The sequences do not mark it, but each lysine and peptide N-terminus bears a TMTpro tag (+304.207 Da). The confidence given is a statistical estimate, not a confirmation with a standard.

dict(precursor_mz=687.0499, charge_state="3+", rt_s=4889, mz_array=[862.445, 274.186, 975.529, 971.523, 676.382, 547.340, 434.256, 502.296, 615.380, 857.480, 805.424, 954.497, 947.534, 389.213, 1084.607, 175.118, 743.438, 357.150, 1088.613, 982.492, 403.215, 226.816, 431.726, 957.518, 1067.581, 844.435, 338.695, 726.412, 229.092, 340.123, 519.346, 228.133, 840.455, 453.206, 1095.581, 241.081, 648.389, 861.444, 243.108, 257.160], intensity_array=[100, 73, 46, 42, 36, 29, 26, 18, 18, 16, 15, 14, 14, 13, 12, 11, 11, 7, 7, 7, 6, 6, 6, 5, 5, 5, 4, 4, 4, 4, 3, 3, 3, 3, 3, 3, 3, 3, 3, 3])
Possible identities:
- EIEEGLINNQILDVR [confident]
Formula: C83[13C]7H152N22[15N]2O30
Share of listed intensity explained: 92%
Residues the ladder does not order: none
Fragment ions:
| m/z | ion |
|---|---|
| 175.118 | y1 |
| 228.133 | IN internal |
| 229.092 | NN internal |
| 243.108 | NQ internal |
| 257.160 | y2-NH3 |
| 274.186 | y2 |
| 357.150 | NNQ internal |
| 389.213 | y3 |
| 434.256 | b1 |
| 502.296 | y4 |
| 519.346 | a2 |
| 547.340 | b2 |
| 615.380 | y5 |
| 648.389 | a3 |
| 676.382 | b3 |
| 726.412 | y6-NH3 |
| 743.438 | y6 |
| 805.424 | b4 |
| 840.455 | y7-NH3 |
| 844.435 | b5-H2O |
| 857.480 | y7 |
| 862.445 | b5 |
| 947.534 | a6 |
| 954.497 | y8-NH3 |
| 957.518 | b6-H2O |
| 971.523 | y8 |
| 975.529 | b6 |
| 1067.581 | y9-NH3 |
| 1084.607 | y9 |
| 1088.613 | b7 |

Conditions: The proteins underwent trypsin digestion. Tandem mass spectra were obtained on Orbitrap Fusion Lumos.